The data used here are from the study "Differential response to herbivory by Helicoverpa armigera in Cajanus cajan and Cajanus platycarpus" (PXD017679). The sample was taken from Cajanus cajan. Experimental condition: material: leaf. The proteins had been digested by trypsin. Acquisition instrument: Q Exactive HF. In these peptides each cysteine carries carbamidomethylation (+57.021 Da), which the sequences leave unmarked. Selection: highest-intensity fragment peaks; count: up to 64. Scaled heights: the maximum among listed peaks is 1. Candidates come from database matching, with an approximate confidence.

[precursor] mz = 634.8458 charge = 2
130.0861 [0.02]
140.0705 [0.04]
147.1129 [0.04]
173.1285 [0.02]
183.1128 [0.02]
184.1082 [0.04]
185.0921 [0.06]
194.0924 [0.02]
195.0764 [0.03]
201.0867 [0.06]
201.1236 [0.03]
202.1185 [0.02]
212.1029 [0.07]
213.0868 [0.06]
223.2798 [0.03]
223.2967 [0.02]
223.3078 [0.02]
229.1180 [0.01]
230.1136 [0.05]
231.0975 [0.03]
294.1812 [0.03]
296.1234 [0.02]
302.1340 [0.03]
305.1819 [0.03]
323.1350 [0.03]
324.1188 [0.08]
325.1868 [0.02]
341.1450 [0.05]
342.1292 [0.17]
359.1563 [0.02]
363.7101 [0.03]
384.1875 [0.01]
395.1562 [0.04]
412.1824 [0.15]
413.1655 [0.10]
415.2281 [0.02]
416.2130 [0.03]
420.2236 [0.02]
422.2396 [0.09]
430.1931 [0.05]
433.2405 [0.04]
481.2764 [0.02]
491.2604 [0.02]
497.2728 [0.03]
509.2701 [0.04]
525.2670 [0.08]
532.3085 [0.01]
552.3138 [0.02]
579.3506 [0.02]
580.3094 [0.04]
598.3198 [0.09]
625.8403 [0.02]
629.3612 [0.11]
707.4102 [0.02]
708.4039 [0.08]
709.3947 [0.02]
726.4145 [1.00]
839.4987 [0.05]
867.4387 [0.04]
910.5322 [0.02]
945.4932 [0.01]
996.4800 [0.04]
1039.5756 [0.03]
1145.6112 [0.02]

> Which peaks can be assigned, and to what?
y1-NH3 130.0861
y1 147.1129
EA internal 201.0867
y2-NH3 201.1236
a2 202.1185
b2-H2O 212.1029
b2-NH3 213.0868
b2 230.1136
TE internal 231.0975
PPV internal 294.1812
TEA internal 302.1340
y3 305.1819
PVQ internal 325.1868
b3-H2O 341.1450
b3-NH3 342.1292
b3 359.1563
y7++ 363.7101
b4-H2O 412.1824
b4-NH3 413.1655
y4-H2O 415.2281
y4-NH3 416.2130
PPVQ internal 422.2396
b4 430.1931
y4 433.2405
PPVQS internal 509.2701
b5-H2O 525.2670
y5 532.3085
PPVQSA internal 580.3094
prec-H2O++ 625.8403
y6 629.3612
y7-H2O 708.4039
y7-NH3 709.3947
y7 726.4145
y8 839.4987
y9 910.5322
y10 1039.5756

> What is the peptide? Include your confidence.
#1 QTEAIPPVQSAK (99%)